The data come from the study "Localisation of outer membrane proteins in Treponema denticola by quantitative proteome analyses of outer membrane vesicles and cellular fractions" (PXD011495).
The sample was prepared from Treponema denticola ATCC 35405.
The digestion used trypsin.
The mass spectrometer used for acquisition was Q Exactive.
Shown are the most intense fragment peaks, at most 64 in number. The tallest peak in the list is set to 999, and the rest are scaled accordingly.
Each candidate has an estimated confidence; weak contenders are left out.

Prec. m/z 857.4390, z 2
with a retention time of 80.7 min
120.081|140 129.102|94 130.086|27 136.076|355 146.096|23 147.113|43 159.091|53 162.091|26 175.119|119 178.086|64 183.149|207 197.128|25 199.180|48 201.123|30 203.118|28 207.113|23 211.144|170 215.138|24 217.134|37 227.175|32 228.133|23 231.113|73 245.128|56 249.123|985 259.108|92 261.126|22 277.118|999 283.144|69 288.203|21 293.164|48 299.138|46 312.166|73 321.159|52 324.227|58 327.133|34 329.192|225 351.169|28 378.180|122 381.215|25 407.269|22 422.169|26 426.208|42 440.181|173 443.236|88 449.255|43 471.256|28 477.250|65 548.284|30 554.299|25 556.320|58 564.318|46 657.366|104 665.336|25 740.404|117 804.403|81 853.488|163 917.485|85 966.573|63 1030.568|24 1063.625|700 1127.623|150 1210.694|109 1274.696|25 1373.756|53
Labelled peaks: imm F at 120.08, imm Y at 136.08, y1 at 175.12, internal PI-CO at 183.15, internal TL-H2O at 197.13, internal II-CO at 199.18, internal PI at 211.14, internal TL at 215.14, internal FP-CO at 217.13, internal II at 227.18, internal LN at 228.13, internal FP at 245.13, a2 at 249.12, b2-H2O at 259.11, internal IM(+15.99) at 261.13, b2 at 277.12, internal YY-CO at 299.14, y3-NH3 at 312.17, internal PII at 324.23, internal YY at 327.13, y3 at 329.19, b3-H2O at 422.17, y4-NH3 at 426.21, b3 at 440.18, y4 at 443.24, y5 at 556.32, y10++ at 564.32, y6 at 657.37, y7-CH4SO at 740.40, y7 at 804.40, y8-CH4SO at 853.49, y8 at 917.49, y9-CH4SO at 966.57, y9 at 1030.57, y10-CH4SO at 1063.63, y10 at 1127.62, y11-CH4SO at 1210.69, y11 at 1274.70, y12-CH4SO at 1373.76
Assignment: (+42.01)-AYYFPIIM(+15.99)TLNPGR
ID confidence: 80%